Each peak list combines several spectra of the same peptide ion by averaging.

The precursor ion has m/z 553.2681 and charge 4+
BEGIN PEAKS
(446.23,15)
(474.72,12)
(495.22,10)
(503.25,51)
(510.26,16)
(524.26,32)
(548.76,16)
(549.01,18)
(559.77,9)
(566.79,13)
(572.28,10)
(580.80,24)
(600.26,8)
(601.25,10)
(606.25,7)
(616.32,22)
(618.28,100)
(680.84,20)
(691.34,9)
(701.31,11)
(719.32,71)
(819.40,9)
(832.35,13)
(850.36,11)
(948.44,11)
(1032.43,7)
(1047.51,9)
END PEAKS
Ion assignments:
446.23,y4+
503.25,y5+ +G
618.28,y6+ +N(deam)
719.32,y7+ +T
850.36,y8+ +M
495.22,b4+
691.34,b6+ +PV
819.40,b7+ +Q
948.44,b8+ +E
474.72,b8++
1047.51,b9+ +V
524.26,b9++
580.80,b10++ +L
616.32,b11++ +A
680.84,b12++ +E
600.26,y6-H2O+
601.25,y6-NH3+
701.31,y7-H2O+
832.35,y8-H2O+
1032.43,y10-H2O+
548.76,precursor-H2O++++
549.01,precursor-NH3++++
Suggested sequence: DHNKPVQEVLAEMTN(deam)GGVDR, 99%
PTMs: deamidation on N15
Chemical formula: C91H148N28O34S
Monoisotopic mass: 2209.0433 Da
Intensity explained: 90%

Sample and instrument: Sampled organism(s): Zea mays. MS/MS fragmentation: CID.